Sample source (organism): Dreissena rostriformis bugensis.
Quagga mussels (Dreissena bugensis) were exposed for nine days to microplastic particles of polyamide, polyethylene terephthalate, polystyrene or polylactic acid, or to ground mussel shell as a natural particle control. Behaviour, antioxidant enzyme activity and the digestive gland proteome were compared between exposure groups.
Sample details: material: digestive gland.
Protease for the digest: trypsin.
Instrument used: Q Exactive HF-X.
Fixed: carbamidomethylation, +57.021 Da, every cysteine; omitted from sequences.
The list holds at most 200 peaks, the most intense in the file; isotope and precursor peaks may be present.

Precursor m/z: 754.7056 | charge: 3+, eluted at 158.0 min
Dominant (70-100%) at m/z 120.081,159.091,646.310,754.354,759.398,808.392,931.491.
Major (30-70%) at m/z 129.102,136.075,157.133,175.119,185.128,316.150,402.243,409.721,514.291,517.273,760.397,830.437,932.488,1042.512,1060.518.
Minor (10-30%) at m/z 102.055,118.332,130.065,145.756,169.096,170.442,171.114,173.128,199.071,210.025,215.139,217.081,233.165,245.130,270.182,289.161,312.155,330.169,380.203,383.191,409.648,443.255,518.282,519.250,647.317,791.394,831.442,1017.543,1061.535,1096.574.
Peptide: LASEILM[Oxidation]QNWETALEDLNR (secure, 99%)
Modifications: oxidation on M7 | Matched intensity: 56% | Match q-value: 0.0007 | Observed mass: 2261.095 Da | Stretches of unproven order: L1-A2, S3-I5, L6-W10
Peak identities:
y1 175.119
y2 289.161
y3 402.243
y4 517.273
y5 646.310
y6 759.398
y6^2 380.203
y7 830.437
y8 931.491
y9 1060.518
b2 185.128
b5 514.291
y9-H2O 1042.512
b4-H2O 383.191
a2 157.133
internal SE-H2O 199.071
internal SE 217.081
Imm-E 102.055
Imm-W 159.091
y5 isotope 647.317
y6 isotope 760.397
y7 isotope 831.442
y8 isotope 932.488